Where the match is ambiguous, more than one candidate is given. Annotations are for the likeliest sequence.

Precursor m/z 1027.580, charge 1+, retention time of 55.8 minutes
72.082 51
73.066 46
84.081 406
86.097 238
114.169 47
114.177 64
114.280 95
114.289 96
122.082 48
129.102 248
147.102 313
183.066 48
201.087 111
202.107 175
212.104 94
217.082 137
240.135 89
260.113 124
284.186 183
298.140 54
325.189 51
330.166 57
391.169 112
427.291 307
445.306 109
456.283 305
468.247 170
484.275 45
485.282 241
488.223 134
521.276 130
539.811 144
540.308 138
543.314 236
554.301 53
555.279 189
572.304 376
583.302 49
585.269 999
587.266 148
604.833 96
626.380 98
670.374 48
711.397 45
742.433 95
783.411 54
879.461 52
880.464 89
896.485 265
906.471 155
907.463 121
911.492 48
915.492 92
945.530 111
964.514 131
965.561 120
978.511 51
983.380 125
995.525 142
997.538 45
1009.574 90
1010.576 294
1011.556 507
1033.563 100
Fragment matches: y4+ at 456.283, y5+ +S at 543.314, b5+ at 572.304, b8+ +PNL at 896.485, b4-NH3+ at 468.247, b5-H2O+ at 554.301, b5-NH3+ at 555.279, b8-NH3+ at 879.461, parent-H2O+ at 1009.574, int(PNL) at 325.189, Imm-K-NH3 at 84.081, Imm-L/I at 86.097
Putative peptide: KEINSPNLL, probability 99%
Mods: none | Molecular formula: C45H78N12O15 | Bonds covered: 3 of 8 | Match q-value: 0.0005 | Residues whose order the peaks leave open: K1-N4, P6-L8

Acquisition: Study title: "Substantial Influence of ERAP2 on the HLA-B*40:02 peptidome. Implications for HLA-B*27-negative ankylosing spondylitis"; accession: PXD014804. The specimen is from Homo sapiens. Protease digestion: not performed. For these measurements the instrument was Q Exactive and fragmentation was done by HCD.